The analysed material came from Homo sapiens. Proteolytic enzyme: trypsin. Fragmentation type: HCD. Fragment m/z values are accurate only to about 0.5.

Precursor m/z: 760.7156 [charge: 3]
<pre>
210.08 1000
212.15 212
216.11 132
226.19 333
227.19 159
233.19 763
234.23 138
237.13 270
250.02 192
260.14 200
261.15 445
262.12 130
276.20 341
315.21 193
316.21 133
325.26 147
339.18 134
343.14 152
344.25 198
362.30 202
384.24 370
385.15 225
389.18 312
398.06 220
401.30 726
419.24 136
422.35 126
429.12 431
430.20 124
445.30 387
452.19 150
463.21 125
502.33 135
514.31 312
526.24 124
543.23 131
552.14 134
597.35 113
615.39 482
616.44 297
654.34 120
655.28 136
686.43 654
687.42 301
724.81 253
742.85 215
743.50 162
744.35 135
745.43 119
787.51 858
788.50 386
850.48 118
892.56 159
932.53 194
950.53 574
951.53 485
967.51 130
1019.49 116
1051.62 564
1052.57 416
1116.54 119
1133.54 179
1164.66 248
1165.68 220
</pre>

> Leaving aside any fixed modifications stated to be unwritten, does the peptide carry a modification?
Yes. To be listed: carbamidomethylation on C7.

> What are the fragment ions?
233.19 [a2]; 261.15 [b2]; 344.25 [b3-H2O]; 362.30 [b3]; 384.24 [y3-NH3]; 401.30 [y3]; 445.30 [b4-H2O]; 463.21 [b4]; 514.31 [y4]; 597.35 [y5-H2O]; 615.39 [y5]; 686.43 [y6]; 687.42 [y6 M+1]; 787.51 [y7]; 788.50 [y7 M+1]; 932.53 [y8-H2O]; 950.53 [y8]; 1051.62 [y9]; 1052.57 [y9 M+1]; 1116.54 [b10]; 1164.66 [y10]; 1165.68 [y10 M+1]

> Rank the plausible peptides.
1) FLTTPGC[Carbamidomethyl]NPQLTYTATLPER, 99%

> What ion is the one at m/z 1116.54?
The signal at m/z 1116.54 is annotated b10: the first 10 residues (FLTTPGCNPQ), charge 1+.

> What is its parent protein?
Ubiquitin carboxyl-terminal hydrolase 54 (USP54, Q70EL1), residues 1556 to 1575.

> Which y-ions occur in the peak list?
y3, y4, y5, y6, y7, y8, y9 and y10.